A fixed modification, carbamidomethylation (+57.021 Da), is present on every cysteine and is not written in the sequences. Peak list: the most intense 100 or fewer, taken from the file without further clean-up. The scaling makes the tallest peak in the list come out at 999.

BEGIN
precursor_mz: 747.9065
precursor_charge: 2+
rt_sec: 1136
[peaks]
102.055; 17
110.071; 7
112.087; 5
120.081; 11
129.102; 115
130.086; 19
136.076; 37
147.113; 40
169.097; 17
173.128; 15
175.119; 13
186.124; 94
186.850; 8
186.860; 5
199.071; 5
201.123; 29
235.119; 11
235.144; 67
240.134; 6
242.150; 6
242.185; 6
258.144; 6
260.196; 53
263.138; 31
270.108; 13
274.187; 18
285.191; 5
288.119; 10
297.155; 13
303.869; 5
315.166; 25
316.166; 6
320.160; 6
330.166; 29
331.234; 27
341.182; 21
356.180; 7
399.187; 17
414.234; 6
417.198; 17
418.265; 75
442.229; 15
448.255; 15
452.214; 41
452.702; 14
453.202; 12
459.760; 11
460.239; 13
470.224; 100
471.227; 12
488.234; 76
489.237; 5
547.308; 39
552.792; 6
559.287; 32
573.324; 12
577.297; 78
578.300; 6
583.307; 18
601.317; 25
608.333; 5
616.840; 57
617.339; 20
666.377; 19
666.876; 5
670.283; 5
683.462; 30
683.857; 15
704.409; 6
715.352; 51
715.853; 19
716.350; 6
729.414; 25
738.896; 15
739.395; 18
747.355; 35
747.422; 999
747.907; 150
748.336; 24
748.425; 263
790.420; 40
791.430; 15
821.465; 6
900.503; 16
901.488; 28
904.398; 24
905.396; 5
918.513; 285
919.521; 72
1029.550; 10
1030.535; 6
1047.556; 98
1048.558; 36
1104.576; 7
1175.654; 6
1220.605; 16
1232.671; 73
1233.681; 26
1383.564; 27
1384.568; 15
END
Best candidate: YVGKEPSGLRFNK, 99%
Modified residues: none
Molecular formula: C68H107N19O19
Monoisotopic mass: 1493.7991 Da
Bond coverage: 7 of 12
From protein: Glutaminase kidney isoform, mitochondrial (GLS, O94925)
Neutral mass: 1493.798 Da
Residues whose order the peaks leave open: S7-N12
Annotated peaks: 102.055 E immonium, 112.087 R-NH3 immonium, 120.081 F immonium, 129.102 y1-H2O, 130.086 y1-NH3, 136.076 Y immonium, 147.113 y1, 186.124 int GK, 235.144 a2, 240.134 int KE-H2O, 258.144 int KE, 263.138 b2, 285.191 int VGK, 297.155 int GKE-H2O, 315.166 int GKE, 320.160 b3, 414.234 int VGKE, 442.229 int KEPS, 448.255 b4, 459.760 y8^2, 559.287 b5-H2O, 577.297 b5, 578.300 b5 13C, 616.840 y11^2, 617.339 y11^2 13C, 666.377 y12^2, 666.876 y12^2 13C, 738.896 precursor-H2O^2, 739.395 precursor-NH3^2, 747.907 precursor^2, 821.465 y7, 900.503 y8-H2O, 901.488 y8-NH3, 918.513 y8, 919.521 y8 13C, 1029.550 y9-H2O, 1030.535 y9-NH3, 1047.556 y9, 1048.558 y9 13C, 1175.654 y10, 1232.671 y11, 1233.681 y11 13C

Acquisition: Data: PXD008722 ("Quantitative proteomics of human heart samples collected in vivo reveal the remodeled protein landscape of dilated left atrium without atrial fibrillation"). Taxon: Homo sapiens. Conditions of this sample: material: right atrium biopsy; clinical group: mitral valve regurgitation; fraction: 10. Enzyme used for proteolysis: trypsin. The spectra come from Q Exactive, and fragmentation was by HCD.